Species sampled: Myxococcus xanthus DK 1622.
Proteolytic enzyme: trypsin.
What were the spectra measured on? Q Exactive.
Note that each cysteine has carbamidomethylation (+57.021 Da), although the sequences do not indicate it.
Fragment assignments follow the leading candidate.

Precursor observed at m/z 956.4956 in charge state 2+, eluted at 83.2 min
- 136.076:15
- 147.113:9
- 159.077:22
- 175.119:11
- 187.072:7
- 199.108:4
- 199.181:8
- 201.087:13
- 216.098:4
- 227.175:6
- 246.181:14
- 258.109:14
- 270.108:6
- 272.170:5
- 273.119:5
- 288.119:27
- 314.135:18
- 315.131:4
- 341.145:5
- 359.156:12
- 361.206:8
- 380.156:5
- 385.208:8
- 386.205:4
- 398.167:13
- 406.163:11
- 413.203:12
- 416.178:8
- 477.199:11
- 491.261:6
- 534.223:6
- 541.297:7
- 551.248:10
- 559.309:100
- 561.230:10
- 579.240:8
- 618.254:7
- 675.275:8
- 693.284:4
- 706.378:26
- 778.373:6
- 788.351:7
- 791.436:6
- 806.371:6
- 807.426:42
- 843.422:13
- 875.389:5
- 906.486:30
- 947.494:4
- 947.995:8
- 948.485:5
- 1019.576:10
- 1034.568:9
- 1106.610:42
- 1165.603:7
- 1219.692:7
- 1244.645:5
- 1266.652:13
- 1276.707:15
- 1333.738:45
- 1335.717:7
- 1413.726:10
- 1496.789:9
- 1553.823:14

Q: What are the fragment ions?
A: 136.076 = imm. Y; 147.113 = y_1; 159.077 = b_2; 187.072 = internal-GE; 199.108 = internal-PT; 201.087 = internal-EA; 246.181 = y_2; 258.109 = internal-GEA; 270.108 = b_3-H2O; 288.119 = b_3; 314.135 = internal-PTD; 315.131 = internal-GEAG; 341.145 = b_4-H2O; 359.156 = b_4; 361.206 = y_3; 398.167 = b_5-H2O; 413.203 = internal-PTDV; 416.178 = b_5; 541.297 = y_5-H2O; 551.248 = a_6; 559.309 = y_5; 561.230 = b_6-H2O; 579.240 = b_6; 618.254 = b_7-H2O; 675.275 = b_8-H2O; 693.284 = b_8; 706.378 = y_6; 778.373 = a_9; 788.351 = b_9-H2O; 806.371 = b_9; 807.426 = y_7; 875.389 = b_10-H2O; 906.486 = y_8; 947.494 = parent-H2O++; 947.995 = parent-H2O++ iso1; 1019.576 = y_9; 1106.610 = y_10; 1219.692 = y_11; 1276.707 = y_12; 1333.738 = y_13; 1496.789 = y_14; 1553.823 = y_15

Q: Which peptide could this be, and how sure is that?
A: TGEAGYGGISLVTFPTDVK (prob. 0.90)

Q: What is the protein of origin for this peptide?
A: Acyl-CoA dehydrogenase (MXAN_2969, Q1D845), residues 173 to 191.

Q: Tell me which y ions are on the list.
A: y1, y2, y3, y5, y6, y7, y8, y9, y10, y11, y12, y13, y14 and y15.

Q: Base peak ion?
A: That peak, m/z 559.309, is y_5: the last 5 residues (PTDVK), charge 1+.

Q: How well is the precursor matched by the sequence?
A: m/z (calc) = 956.4886; error = +7.4 ppm.